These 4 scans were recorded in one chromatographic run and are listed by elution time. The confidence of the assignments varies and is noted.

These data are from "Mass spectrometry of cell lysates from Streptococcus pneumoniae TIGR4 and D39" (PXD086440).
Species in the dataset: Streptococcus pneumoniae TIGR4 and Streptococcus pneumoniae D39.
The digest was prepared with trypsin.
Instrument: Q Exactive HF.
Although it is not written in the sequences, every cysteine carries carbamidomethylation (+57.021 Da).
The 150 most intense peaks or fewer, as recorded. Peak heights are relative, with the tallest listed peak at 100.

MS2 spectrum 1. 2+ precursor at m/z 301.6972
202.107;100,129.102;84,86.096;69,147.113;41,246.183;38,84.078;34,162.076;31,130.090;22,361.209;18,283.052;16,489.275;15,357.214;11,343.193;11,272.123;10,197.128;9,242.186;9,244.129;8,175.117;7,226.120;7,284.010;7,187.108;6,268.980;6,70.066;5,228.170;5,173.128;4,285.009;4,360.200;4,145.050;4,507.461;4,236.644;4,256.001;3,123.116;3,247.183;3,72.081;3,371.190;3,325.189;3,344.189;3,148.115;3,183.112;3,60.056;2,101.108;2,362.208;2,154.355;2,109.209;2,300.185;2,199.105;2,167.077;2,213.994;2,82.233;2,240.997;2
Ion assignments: nothing assigned
Hits: unassigned
Neutral mass: 601.380 Da

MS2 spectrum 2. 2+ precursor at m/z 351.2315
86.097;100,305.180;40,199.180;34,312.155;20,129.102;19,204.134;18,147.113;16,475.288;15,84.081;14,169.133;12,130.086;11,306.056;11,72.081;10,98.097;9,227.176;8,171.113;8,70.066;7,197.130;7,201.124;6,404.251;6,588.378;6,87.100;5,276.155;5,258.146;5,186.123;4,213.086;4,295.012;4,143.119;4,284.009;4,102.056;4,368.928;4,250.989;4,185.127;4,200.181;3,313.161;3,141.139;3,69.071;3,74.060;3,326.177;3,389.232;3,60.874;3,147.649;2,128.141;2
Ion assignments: y1 147.113, y2 204.134, y3 305.180, y4 404.251, y5 475.288, y6 588.378, b2 227.176, y1-H2O 129.102, y1-NH3 130.086, y2-H2O 186.123, a2 199.180, internal AV-CO 143.119, internal AV 171.113, internal LA 185.127, internal VT 201.124, internal VTG 258.146, immonium V 72.081, immonium T 74.060, immonium K-NH3 84.081, immonium L/I 86.097, immonium L/I iso1 87.100, a2 iso1 200.181
Hits:
  ILAVTGK: probable
Share of listed intensity explained: 74%
Neutral mass: 700.448 Da
Order not shown by the fragments: none

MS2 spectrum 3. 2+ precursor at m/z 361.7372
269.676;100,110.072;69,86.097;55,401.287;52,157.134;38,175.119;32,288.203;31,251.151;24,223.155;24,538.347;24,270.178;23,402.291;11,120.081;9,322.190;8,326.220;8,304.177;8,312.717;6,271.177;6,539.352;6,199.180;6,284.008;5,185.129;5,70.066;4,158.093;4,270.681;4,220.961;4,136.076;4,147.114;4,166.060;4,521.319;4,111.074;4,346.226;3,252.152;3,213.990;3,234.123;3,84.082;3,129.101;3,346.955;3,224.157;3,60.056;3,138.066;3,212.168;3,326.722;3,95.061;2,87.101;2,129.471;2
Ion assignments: nothing assigned
Hits: unidentified
Neutral mass: 721.460 Da

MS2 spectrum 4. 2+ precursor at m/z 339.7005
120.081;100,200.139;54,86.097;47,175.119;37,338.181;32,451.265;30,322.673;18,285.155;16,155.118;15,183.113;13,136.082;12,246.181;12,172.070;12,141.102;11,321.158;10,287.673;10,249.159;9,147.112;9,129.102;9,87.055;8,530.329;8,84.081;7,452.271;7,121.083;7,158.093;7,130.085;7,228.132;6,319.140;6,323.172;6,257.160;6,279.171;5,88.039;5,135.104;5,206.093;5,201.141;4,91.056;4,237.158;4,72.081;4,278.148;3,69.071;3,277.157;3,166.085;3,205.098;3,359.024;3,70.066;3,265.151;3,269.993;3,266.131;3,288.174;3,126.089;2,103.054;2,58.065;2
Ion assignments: nothing assigned
Hits: no peptide assigned
Neutral mass: 677.386 Da